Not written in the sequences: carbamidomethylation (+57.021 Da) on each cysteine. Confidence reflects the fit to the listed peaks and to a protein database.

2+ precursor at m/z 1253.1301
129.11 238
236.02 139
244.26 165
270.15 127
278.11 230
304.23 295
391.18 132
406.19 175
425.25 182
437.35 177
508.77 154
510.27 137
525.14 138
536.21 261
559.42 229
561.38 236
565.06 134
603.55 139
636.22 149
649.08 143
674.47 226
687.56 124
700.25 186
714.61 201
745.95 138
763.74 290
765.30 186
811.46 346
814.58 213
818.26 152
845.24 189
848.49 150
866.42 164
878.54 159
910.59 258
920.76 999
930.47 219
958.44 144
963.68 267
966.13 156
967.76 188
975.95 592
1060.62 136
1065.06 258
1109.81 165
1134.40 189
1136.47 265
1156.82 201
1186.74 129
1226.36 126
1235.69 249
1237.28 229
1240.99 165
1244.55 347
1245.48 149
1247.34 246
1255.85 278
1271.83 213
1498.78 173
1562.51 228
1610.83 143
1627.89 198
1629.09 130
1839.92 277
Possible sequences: {"GYGFIQPDNGGKDVFVHISAVER": 0.99}
Mods: none | Molecular formula: C113H169N31O34 | Theoretical neutral mass: 2504.2448 Da | Error: +0.3 ppm | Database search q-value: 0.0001 | Order taken from the database: G1-G3, I5-Q6, P7-D8, N9-K12, V14-F15, S19-V21, E22-R23
Fragment ions:
278.11,b3
304.23,y2
425.25,b4
510.27,a5
561.38,y5
674.47,y6
811.46,y7
814.58,y15^2
878.54,b8
910.59,y8
920.76,y17^2
975.95,y18-H2O^2
1156.82,y10
1244.55,precursor-H2O^2
1271.83,y11
1610.83,y15-NH3
1627.89,y15
1629.09,y15 iso1
1839.92,y17

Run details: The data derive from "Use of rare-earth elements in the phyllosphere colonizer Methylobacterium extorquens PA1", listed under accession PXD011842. Organism of origin: Methylorubrum extorquens PA1. Experimental condition: strain: PA1; material: bacterial cells; setting: in planta (Arabidopsis thaliana phyllosphere). Digestion was done with trypsin. Instrument used: Orbitrap Fusion. Fragmentation used: HCD. Fragments were measured at unit resolution, so match them within 0.5 m/z.